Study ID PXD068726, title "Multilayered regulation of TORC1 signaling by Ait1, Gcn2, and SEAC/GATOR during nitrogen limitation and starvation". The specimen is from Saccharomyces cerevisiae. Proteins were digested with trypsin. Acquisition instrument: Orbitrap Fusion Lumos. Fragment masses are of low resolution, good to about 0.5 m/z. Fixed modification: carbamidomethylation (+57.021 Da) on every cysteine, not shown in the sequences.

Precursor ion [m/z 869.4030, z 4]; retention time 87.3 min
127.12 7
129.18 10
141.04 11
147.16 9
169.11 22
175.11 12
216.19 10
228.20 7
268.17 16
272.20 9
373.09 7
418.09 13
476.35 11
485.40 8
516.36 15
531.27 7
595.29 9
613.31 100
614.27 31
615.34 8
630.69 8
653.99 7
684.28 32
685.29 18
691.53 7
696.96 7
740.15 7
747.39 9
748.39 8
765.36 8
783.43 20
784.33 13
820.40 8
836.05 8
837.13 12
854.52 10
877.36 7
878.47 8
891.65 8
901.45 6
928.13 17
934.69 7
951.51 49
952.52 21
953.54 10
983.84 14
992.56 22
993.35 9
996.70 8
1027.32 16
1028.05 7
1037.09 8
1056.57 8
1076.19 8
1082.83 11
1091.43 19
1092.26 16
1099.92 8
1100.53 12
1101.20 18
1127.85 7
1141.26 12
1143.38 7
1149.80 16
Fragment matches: y(1)-H2O (129.18); y(1) (147.16); a(2) (175.11); b(4) (418.09); y(10)++ (476.35); y(5) (516.36); y(6)-H2O (595.29); y(6) (613.31); y(6) M+1 (614.27); y(7) (684.28); y(7) M+1 (685.29); y(8)-H2O (765.36); y(8) (783.43); b(15)++ or y(16)-NH3++ (837.13); y(9) (854.52); b(17)-H3PO4++ (928.13); y(10) (951.51); y(10) M+1 (952.52); b(18)-H3PO4++ (992.56); b(30)+++ or y(30)+++ (1091.43); b(20)-H3PO4++ (1099.92)
Best match: AMNTPEGKNESFHDNLS(ph)ESQVQPAVAPPNTGK
Confidence in the match: tentative
Competing matches: AMNTPEGKNES(ph)FHDNLSESQVQPAVAPPNTGK, doubtful; AMNTPEGKNESFHDNLSES(ph)QVQPAVAPPNTGK, doubtful
From protein: Low-affinity glucose transporter HXT1 (HXT1, P32465)
Taxon: Saccharomyces cerevisiae